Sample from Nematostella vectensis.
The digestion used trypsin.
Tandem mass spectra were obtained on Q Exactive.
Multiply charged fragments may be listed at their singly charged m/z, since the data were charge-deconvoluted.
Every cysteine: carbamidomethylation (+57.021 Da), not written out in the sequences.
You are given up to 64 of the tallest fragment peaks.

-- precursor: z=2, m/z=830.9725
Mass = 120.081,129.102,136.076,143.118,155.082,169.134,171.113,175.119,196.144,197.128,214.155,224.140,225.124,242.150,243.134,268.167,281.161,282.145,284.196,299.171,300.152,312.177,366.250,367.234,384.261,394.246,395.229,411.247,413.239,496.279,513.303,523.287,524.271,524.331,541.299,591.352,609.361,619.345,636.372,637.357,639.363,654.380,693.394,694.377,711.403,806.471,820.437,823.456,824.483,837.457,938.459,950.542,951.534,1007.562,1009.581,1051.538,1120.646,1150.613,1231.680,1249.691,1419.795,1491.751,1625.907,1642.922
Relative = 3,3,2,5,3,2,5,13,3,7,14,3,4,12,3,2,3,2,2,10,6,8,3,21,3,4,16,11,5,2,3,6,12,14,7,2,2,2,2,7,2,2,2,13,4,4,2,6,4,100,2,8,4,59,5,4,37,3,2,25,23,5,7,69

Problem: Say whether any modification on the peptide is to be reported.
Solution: No reportable modification.

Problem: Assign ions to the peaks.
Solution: 143.118 internal LG-CO | 171.113 internal LG | 175.119 y1 | 214.155 a2 | 224.140 b2-H2O | 225.124 b2-NH3 | 242.150 b2 | 243.134 internal LE | 268.167 internal GLP | 281.161 b3-H2O | 282.145 b3-NH3 | 284.196 internal LGL | 299.171 b3 | 312.177 y2 | 394.246 b4-H2O | 395.229 b4-NH3 | 411.247 y3 | 413.239 internal LGLE | 513.303 a5 | 523.287 b5-H2O | 524.271 b5-NH3 | 524.331 y4 | 541.299 b5 | 636.372 b6-H2O | 637.357 b6-NH3 | 639.363 y5 | 654.380 b6 | 693.394 b7-H2O | 694.377 b7-NH3 | 711.403 b7 | 806.471 b8-H2O | 820.437 y7-NH3 | 824.483 b8 | 837.457 y7 | 950.542 y8 | 1007.562 y9 | 1120.646 y10 | 1231.680 y11-H2O | 1249.691 y11 | 1419.795 y13

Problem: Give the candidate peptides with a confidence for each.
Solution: QLGLELGLPTDIVHR
Reliability: 99%
Lower-ranked matches: none close